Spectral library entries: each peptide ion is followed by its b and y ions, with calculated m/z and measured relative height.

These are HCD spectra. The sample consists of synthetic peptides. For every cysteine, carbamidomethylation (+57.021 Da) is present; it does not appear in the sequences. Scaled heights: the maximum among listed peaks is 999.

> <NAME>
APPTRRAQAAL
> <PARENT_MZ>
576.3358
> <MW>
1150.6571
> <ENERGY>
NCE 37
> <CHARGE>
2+
MZ|RelativeIntensity|Annotation
132.102|209|y1+
169.097|664|b2+
203.139|220|y2+
266.150|47|b3+
274.176|53|y3+
340.204|212|b6++
375.722|143|b7++
393.241|55|y7++
439.751|315|b8++
475.270|280|b9++
492.291|227|y9++
510.789|508|b10++
523.299|157|b5+
540.817|999|y10++
629.373|202|y6+
679.400|62|b6+
886.522|48|y8+
949.533|105|b9+
983.574|436|y9+
//

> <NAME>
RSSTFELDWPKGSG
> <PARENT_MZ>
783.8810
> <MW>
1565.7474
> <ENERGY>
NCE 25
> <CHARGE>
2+
MZ|RelativeIntensity|Annotation
348.188|45|y4+
432.220|20|b4+
445.241|630|y5+
561.764|28|b9++
579.289|34|b5+
610.291|29|b10++
631.320|426|y6+
674.338|40|b11++
702.849|239|b12++
746.365|294|b13++
821.415|118|b7+
859.431|37|y8+
936.442|851|b8+
988.473|25|y9+
1122.521|999|b9+
//

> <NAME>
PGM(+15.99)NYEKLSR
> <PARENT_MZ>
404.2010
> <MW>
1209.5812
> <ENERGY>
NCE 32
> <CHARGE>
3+
MZ|RelativeIntensity|Annotation
155.081|130|b2+
175.119|367|y1+
188.121|16|y3++
252.169|89|y4++
262.151|508|y2+
302.117|130|b3+
316.690|11|y5++
375.235|999|y3+
398.222|145|y6++
416.160|291|b4+
455.243|204|y7++
503.330|845|y4+
528.761|59|y8++
557.271|251|y9++
579.223|72|b5+
632.373|500|y5+
795.436|233|y6+
909.479|250|y7+
//

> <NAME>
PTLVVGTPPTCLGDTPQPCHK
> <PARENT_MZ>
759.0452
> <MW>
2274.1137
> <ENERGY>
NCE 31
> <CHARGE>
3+
MZ|RelativeIntensity|Annotation
147.113|24|y1+
199.108|146|b2+
284.172|47|y2+
312.192|206|b3+
383.687|50|y6++
411.260|199|b4+
434.211|21|y7++
444.202|14|y3+
510.329|76|b5+
520.235|16|y9++
541.255|244|y4+
567.350|20|b6+
576.777|10|y10++
656.792|13|y11++
668.398|80|b7+
707.316|9|y12++
755.842|28|y13++
766.366|181|y6+
804.369|999|y14++
854.893|28|y15++
867.414|116|y7+
883.403|48|y16++
932.938|83|y17++
963.551|13|b10+
982.441|73|y8+
1039.463|178|y9+
1152.547|48|y10+
1312.577|37|y11+
1413.625|15|y12+
1510.678|54|y13+
1607.730|46|y14+
//

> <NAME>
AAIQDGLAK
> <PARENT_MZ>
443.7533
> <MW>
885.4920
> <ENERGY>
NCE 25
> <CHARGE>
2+
MZ|RelativeIntensity|Annotation
143.081|324|b2+
147.113|54|y1+
218.150|67|y2+
256.166|119|b3+
316.174|41|y6++
331.234|13|y3+
372.716|889|y7++
384.224|18|b4+
388.255|120|y4+
408.235|87|y8++
499.251|10|b5+
503.282|396|y5+
556.273|6|b6+
631.341|999|y6+
669.357|11|b7+
740.394|4|b8+
744.425|675|y7+
815.462|99|y8+
//

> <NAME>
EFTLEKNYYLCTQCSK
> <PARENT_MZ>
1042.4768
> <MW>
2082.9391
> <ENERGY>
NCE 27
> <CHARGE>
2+
MZ|RelativeIntensity|Annotation
147.113|96|y1+
234.145|225|y2+
277.118|172|b2+
378.166|392|b3+
394.175|504|y3+
491.250|168|b4+
522.234|240|y4+
620.293|242|b5+
623.282|489|y5+
732.834|295|y11++
748.388|121|b6+
783.312|748|y6+
797.355|142|y12++
845.893|50|b13++
853.897|312|y13++
862.430|279|b7+
896.396|618|y7+
904.421|477|y14++
969.424|81|b15++
977.956|184|y15++
1025.494|352|b8+
1059.460|759|y8+
1188.557|157|b9+
1222.523|577|y9+
1301.641|215|b10+
1336.566|999|y10+
1461.672|70|b11+
1464.661|579|y11+
1562.720|37|b12+
1593.704|301|y12+
1690.778|97|b13+
1706.788|77|y13+
1807.835|85|y14+
1850.809|53|b14+
//

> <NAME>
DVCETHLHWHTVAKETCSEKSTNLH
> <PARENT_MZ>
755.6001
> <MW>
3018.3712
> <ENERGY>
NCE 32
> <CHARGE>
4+
MZ|RelativeIntensity|Annotation
156.077|999|y1+
215.103|113|b2+
269.161|120|y2+
375.133|64|b3+
571.283|61|y5+
588.769|41|y10++
614.632|44|y16+++
658.285|85|b10++
699.378|57|y6+
702.316|199|b17+++
717.338|102|y12++
722.345|104|y18+++
742.282|39|b6+
752.857|96|y13++
760.039|47|y19+++
802.391|60|y14++
828.421|50|y7+
839.408|88|y21+++
852.915|189|y15++
855.367|44|b7+
882.422|54|y22+++
915.453|67|y8+
921.444|146|y16++
935.766|130|y23+++
992.425|53|b8+
1083.013|57|y18++
//